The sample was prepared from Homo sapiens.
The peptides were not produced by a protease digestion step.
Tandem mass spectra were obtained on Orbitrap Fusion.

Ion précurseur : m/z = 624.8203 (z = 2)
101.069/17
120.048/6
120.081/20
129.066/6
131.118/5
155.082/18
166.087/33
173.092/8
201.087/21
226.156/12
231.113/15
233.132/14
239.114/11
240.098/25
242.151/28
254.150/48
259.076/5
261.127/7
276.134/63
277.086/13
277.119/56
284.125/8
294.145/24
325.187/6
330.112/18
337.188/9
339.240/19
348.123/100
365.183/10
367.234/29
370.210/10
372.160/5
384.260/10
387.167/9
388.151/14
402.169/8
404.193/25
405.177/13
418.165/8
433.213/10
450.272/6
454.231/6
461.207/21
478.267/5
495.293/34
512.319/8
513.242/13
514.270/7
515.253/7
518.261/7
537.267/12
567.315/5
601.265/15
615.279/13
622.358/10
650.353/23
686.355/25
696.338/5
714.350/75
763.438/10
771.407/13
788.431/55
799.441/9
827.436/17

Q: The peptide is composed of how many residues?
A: 11 residues in total.

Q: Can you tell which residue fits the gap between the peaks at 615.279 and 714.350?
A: Gap: 99.071 | Match: valine (V) | Residue mass: 99.068

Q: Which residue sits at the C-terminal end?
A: F = phenylalanine.

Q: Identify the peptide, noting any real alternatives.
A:
- AEM(+15.99)LPGVLQQF	0.99

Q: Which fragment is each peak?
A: 166.087 y1 +F | 294.145 y2 +Q | 788.431 y7 | 201.087 b2 +AE | 348.123 b3 +M(+15.99) | 461.207 b4 +L | 615.279 b6 +PG | 714.350 b7 +V | 827.436 b8 +L | 276.134 y2-H2O | 277.119 y2-NH3 | 404.193 y3-H2O | 405.177 y3-NH3 | 518.261 y4-NH3 | 771.407 y7-NH3 | 284.125 b3-CH4SO | 330.112 b3-H2O | 650.353 b7-CH4SO | 696.338 b7-H2O | 763.438 b8-CH4SO | 173.092 a2 | 433.213 a4 | 686.355 a7 | 799.441 a8 | 155.082 int(PG) | 233.132 int(M(+15.99)L-CO) | 242.151 int(LQ) | 254.150 int(PGV) | 259.076 int(EM(+15.99)-H2O) | 261.127 int(M(+15.99)L) | 277.086 int(EM(+15.99)) | 367.234 int(LPGV) | 370.210 int(LQQ) | 495.293 int(PGVLQ) | 120.081 imm F